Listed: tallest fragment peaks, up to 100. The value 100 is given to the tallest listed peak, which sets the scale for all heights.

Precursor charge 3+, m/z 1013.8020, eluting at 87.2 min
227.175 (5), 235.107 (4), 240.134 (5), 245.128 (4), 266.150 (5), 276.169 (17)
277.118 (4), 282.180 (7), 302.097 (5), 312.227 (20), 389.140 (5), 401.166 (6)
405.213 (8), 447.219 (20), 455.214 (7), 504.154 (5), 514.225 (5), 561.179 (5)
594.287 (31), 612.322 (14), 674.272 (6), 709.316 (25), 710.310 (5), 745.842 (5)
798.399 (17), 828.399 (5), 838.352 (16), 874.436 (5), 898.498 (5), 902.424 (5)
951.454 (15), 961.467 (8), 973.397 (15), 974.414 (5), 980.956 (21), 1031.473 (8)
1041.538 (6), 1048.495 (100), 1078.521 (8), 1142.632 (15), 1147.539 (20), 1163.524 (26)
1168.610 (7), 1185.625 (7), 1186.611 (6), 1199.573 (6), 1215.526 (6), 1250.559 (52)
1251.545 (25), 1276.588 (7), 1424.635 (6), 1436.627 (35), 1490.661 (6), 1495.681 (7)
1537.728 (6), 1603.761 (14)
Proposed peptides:
  FKEPPAFGPMC[Carbamidomethyl]DLLWSDPLEDFGNEK (0.99)
Chemical formula: C139H199N31O42S2
Mass error: +0.4 ppm
Explained intensity: 57%
Source protein: Serine/threonine-protein phosphatase (DPMN_027203, A0A9D4LSF6)
Position in protein: 215-240
Taxon: Dreissena polymorpha
Order not fixed by the main ion series: F1-K2, P4-G8, P9-L13, G23-K26
What each peak is: 447.219 y4 | 594.287 y5 | 709.316 y6 | 838.352 y7 | 951.454 y8 | 1048.495 y9 | 1163.524 y10 | 1250.559 y11 | 1436.627 y12 | 276.169 b2 | 405.213 b3 | 874.436 b8 | 1490.661 b13 | 745.842 b13++ | 1603.761 b14 | 1031.473 y9-NH3 | 710.310 y12-NH3++ | 227.175 internal LL | 266.150 internal PPA | 455.214 internal DPLE | 504.154 internal PMC[Carbamidomethyl]D

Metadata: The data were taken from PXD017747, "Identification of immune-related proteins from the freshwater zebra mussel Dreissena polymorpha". Taxonomy: Dreissena polymorpha. The peptides come from proteins digested with trypsin. Source instrument: Q Exactive HF.